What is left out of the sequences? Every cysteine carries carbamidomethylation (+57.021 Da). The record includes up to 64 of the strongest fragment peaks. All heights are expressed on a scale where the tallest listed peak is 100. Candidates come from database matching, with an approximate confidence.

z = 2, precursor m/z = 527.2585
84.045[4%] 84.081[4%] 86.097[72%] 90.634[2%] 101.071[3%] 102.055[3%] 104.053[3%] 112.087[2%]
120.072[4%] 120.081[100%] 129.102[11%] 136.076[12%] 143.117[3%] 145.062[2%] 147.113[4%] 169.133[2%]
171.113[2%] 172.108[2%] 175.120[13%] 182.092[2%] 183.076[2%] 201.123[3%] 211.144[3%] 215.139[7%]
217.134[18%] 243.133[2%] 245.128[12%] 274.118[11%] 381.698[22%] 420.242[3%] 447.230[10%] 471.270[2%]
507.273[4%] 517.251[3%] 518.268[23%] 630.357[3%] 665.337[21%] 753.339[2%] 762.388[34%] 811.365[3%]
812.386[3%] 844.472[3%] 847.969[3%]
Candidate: GSFPFAANSR
Conf.: 0.99
Error: -1.4 ppm | Explained intensity: 60% | Cleavages seen: 6 of 9 | From protein: Dihydrolipoyl dehydrogenase (LPD, B8LBI2) | Location: 379-388 | Order not fixed by the main ion series: G1-S2, A7-S9
Ions assigned: 175.120 (y1) | 447.230 (y4) | 518.268 (y5) | 665.337 (y6) | 762.388 (y7) | 381.698 (y7(2+)) | 145.062 (b2) | 274.118 (b3-18) | 217.134 (internal FP-28) | 245.128 (internal FP) | 112.087 (R-17 immonium) | 120.081 (F immonium)

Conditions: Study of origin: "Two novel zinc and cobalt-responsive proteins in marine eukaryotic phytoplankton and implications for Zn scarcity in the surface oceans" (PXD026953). Recorded for this sample: organism: Thalassiosira pseudonana; strain: CCMP1335; material: whole cells; treatment: zinc added (no cobalt); time: log phase; medium: EDTA-buffered trace metal seawater medium. enzyme=trypsin. Note that the instrument was Q Exactive.